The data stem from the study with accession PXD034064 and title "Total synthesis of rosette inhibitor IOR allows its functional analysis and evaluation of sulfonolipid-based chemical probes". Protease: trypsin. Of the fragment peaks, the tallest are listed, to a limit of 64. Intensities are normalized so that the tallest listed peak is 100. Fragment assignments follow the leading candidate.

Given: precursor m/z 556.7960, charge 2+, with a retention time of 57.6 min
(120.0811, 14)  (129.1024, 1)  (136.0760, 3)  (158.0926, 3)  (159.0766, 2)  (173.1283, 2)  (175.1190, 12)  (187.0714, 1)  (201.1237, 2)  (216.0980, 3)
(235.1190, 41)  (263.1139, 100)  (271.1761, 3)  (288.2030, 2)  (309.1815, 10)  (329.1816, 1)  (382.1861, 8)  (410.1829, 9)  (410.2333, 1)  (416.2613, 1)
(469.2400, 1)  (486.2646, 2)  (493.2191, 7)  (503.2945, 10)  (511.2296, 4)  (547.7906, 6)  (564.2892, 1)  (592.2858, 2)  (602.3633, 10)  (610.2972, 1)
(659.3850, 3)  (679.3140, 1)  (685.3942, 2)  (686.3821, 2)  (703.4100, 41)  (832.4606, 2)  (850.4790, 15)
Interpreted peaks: 175.1190 y1, 288.2030 y2, 416.2613 y3, 503.2945 y4, 216.0980 b2, 329.1816 b3, 610.2972 b6, 158.0926 y1-NH3, 271.1761 y2-NH3, 486.2646 y4-NH3, 592.2858 b6-H2O, 679.3140 b7-H2O, 547.7906 prec-H2O²⁺
Best candidate: (+43.01)-TALSHGSQLR (40%)